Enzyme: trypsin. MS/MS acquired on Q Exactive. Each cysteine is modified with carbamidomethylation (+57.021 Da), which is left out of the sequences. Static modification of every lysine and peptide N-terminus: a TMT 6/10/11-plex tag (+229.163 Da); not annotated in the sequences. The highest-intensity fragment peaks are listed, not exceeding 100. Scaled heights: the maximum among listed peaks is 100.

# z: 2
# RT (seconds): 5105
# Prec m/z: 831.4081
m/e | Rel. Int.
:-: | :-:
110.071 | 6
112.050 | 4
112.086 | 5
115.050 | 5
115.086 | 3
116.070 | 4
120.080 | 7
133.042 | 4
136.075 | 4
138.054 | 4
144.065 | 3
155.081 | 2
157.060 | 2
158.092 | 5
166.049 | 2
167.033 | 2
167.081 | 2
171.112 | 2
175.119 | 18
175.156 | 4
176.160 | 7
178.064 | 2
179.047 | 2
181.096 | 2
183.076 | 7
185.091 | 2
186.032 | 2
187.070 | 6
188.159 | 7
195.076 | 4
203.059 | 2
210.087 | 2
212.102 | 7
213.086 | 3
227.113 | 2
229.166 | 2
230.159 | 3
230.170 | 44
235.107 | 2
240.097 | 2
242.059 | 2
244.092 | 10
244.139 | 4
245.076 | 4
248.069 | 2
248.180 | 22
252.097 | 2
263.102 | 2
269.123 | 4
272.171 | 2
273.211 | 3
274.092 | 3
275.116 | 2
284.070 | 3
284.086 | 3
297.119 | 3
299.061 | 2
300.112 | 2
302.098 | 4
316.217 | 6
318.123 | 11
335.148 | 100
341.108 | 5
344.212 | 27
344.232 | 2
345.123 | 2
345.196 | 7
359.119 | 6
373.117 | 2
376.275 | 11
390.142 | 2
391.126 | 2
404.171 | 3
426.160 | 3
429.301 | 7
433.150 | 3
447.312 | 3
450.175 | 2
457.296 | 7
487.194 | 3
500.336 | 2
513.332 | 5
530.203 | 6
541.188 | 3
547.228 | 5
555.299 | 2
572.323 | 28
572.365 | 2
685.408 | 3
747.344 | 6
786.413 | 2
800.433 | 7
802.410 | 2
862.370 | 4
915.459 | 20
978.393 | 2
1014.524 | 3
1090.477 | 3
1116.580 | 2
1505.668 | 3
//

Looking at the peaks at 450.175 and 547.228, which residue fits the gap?
With a residue mass of 97.053, proline (P) matches the gap of 97.053.

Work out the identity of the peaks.
imm. R-NH3: 112.086
imm. C(cam): 133.042
y1-NH3+: 158.092
y1+: 175.119
internal-PN(+0.98)-CO: 185.091
internal-PN(+0.98): 213.086
tag ion: 230.170
a1+: 316.217
y2-NH3+: 318.123
y2+: 335.148
b1+: 344.212
internal-PN(+0.98)C: 373.117
a2+: 429.301
y3-NH3+: 433.150
y3+: 450.175
b2+: 457.296
y4-NH3+: 530.203
y4+: 547.228
b3-NH3+: 555.299
b3+: 572.323
b4+: 685.408
y6+: 747.344
b5+: 800.433
y7+: 862.370
b6+: 915.459
b7+: 1014.524
y9+: 1090.477

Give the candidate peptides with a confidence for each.
#1 NIDIN(+0.98)DVTPN(+0.98)CR (good)